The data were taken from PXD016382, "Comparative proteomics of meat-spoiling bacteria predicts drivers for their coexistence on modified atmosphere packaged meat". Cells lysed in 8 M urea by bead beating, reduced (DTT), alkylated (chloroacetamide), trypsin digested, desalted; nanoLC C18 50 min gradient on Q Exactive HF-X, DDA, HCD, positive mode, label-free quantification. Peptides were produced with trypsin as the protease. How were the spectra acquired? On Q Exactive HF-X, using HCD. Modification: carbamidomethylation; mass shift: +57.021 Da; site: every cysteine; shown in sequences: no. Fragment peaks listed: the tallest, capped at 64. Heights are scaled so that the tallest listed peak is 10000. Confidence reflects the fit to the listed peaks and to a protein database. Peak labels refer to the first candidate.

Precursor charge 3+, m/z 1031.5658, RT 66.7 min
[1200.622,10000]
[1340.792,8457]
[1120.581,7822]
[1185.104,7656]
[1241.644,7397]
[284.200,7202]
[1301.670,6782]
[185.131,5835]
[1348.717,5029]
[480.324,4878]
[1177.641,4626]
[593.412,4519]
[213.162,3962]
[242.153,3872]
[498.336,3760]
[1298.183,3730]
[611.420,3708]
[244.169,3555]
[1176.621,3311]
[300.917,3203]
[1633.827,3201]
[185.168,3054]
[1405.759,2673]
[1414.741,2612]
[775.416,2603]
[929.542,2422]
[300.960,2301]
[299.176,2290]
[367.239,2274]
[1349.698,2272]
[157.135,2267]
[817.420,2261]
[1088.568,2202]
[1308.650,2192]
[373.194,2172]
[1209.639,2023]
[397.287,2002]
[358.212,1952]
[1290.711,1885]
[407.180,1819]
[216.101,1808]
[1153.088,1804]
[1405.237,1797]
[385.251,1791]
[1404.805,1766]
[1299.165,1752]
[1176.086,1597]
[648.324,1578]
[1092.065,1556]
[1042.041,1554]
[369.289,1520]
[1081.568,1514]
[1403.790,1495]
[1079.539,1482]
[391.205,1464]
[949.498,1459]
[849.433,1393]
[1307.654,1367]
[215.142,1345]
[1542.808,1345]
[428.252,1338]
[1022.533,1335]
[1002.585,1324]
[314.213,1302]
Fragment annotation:
244.169  y2
358.212  y3
1092.065  y20++
1120.581  y21++
1185.104  y22++
1241.644  y23++
1298.183  y24++
1348.717  y25++
1405.237  y26++
185.131  b2
284.200  b3
397.287  b4
498.336  b5
611.420  b6
1405.759  y13-H2O
1176.086  y22-H2O++
1209.639  y23-CH4SO++
480.324  b5-H2O
593.412  b6-H2O
157.135  a2
369.289  a4
185.168  int VL-CO
213.162  int VL
215.142  int LT
299.176  int AIN
314.213  int VLT
385.251  int AVLT
428.252  int IAKD
Sequence: IAVLTLIEGTTDEEIAKDVAM(+15.99)HIAAINPK
Match confidence: very likely
PTMs: oxidation on M21 | Formula: C136H230N34O45S | Theoretical neutral mass: 3091.6475 Da | Matched intensity: 51% | Bonds covered: 10 of 28 | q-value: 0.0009 | Protein's organism: Carnobacterium maltaromaticum